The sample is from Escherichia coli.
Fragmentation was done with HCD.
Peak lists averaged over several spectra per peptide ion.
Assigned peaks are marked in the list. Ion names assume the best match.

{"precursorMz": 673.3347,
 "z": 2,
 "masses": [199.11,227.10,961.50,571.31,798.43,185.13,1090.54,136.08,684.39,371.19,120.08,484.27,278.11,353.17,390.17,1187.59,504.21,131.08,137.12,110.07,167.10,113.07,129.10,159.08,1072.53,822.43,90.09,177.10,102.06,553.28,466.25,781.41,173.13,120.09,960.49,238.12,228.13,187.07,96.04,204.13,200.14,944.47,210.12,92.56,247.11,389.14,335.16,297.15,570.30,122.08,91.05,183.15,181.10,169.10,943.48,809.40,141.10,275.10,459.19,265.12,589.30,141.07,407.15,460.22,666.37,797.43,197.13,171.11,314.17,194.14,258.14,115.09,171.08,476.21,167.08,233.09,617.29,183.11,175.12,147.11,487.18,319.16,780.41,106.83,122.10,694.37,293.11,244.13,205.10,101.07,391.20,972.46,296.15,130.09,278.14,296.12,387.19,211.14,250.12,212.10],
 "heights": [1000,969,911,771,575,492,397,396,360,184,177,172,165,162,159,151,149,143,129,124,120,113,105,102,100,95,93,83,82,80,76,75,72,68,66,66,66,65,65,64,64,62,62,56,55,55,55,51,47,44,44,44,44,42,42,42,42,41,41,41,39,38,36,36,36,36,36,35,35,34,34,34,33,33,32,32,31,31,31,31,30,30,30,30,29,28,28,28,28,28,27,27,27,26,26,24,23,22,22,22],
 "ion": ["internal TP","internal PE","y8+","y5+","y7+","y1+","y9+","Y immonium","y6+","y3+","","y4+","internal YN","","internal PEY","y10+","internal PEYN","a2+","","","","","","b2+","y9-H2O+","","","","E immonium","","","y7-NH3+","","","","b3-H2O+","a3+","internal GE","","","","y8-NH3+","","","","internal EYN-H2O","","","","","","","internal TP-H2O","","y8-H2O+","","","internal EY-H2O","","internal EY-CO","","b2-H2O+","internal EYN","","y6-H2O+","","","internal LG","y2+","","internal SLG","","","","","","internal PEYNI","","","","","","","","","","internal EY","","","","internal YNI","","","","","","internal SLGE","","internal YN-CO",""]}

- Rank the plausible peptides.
  GTPEYNISLGER(+10), probability 0.99

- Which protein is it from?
  Peptidoglycan-associated lipoprotein (pal, P0A912), residues 113 to 124.

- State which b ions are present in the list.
  b2.

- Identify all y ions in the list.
  y1, y2, y3, y4, y5, y6, y7, y8, y9 and y10.

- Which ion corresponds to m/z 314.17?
  Identity of m/z 314.17: y2+ - the last 2 residues (ER), charge 1+.